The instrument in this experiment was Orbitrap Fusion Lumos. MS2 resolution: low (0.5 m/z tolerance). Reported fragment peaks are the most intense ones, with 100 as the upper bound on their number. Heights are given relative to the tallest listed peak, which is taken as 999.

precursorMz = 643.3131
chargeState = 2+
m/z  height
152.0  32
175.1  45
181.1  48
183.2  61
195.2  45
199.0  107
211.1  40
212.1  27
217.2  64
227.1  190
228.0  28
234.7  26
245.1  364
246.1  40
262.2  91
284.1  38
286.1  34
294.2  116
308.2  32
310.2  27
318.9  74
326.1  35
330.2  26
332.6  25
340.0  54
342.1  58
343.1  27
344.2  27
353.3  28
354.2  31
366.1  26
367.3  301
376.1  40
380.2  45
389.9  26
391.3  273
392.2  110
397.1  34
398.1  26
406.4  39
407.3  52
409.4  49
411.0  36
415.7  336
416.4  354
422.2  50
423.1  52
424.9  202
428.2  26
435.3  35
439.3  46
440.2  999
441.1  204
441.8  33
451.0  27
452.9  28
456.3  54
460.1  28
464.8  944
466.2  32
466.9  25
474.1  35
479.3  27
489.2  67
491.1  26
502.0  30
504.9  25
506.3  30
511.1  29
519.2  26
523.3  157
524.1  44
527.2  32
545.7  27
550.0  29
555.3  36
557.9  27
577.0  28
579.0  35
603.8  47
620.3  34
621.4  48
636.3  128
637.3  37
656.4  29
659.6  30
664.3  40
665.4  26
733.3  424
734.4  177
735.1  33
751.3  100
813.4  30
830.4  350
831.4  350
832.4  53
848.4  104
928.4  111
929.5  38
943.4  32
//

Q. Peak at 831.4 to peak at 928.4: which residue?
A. gap=97.0; residue=proline (P); residue mass=97.1

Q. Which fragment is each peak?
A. 175.1 [y1] | 217.2 [a2] | 227.1 [b2-H2O] | 245.1 [b2] | 246.1 [y2] | 262.2 [y5-H3PO4 2+] | 326.1 [y3-NH3] | 330.2 [a3] | 340.0 [b3-H2O] | 343.1 [y3] | 367.3 [y7-H3PO4 2+] | 415.7 [y8-H3PO4 2+] | 416.4 [y7 2+] | 422.2 [y4-H2O] | 440.2 [y4] | 441.1 [y4 13C] | 464.8 [y8 2+] | 523.3 [y5-H3PO4] | 524.1 [y5-H3PO4 13C] | 621.4 [y5] | 636.3 [y6-H3PO4] | 733.3 [y7-H3PO4] | 813.4 [y7-H2O] | 830.4 [y8-H3PO4] | 831.4 [y7] | 832.4 [y7 13C] | 928.4 [y8] | 929.5 [y8 13C] | 943.4 [b8]

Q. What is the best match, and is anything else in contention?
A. EDLPPLT(ph)PPAR
Est. probability: 99%

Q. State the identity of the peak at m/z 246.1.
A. The peak at m/z 246.1 is assigned to y2, which represents the last 2 residues (AR), charge 1+.

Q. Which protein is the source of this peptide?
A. 182 kDa tankyrase-1-binding protein (Tnks1bp1, P58871), residues 125 to 135.

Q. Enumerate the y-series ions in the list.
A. y1, y2, y3, y4, y5, y7 and y8.

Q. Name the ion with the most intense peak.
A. You are looking at y4 at m/z 440.2, which corresponds to the last 4 residues (PPAR), charge 1+.